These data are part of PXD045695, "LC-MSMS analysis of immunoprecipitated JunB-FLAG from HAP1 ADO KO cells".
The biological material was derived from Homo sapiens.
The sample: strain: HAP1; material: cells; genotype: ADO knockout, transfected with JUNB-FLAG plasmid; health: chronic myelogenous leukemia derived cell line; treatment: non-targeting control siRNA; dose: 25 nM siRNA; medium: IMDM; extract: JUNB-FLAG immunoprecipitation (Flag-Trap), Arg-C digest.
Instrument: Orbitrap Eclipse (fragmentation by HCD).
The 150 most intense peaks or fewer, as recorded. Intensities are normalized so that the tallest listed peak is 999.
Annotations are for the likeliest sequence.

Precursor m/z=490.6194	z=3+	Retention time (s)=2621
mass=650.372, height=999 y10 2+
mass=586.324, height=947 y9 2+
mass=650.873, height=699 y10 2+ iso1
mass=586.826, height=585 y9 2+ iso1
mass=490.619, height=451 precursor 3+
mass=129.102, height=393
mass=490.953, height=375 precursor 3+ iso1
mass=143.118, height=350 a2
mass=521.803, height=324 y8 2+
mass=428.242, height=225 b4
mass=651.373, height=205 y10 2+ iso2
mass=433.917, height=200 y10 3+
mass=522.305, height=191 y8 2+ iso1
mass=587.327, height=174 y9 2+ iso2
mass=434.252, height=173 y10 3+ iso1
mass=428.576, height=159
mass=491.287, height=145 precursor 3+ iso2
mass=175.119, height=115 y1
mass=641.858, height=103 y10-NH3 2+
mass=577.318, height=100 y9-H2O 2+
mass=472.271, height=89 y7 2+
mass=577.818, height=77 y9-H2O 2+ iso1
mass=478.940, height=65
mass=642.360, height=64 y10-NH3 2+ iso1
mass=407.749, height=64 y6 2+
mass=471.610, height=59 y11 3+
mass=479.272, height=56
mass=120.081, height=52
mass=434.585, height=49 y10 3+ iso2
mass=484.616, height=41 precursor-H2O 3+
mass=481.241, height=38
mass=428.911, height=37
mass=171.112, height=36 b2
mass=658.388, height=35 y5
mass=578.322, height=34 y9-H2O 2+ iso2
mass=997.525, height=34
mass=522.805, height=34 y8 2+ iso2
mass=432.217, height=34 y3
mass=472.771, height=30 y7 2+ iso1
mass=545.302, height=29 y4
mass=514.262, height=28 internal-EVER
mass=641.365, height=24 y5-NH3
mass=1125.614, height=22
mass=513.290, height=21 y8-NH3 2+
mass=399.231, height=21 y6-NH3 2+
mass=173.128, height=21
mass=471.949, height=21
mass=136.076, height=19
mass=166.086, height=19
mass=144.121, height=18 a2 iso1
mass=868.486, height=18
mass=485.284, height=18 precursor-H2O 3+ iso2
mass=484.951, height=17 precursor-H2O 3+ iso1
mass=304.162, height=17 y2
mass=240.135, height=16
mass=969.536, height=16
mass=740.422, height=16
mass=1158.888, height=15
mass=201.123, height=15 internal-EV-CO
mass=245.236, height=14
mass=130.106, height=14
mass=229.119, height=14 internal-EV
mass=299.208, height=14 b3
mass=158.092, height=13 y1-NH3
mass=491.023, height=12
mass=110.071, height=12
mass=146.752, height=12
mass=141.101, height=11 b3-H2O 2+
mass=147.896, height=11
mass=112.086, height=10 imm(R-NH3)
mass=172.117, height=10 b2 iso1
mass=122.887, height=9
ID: GLKEVERLIQER (confidence 99%)
PTMs: none; Molecular formula: C63H112N20O20; Theoretical neutral mass: 1468.8362 Da; Precursor error: +0.1 ppm; Bond coverage: 11 of 11; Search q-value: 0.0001; Stretches of unproven order: none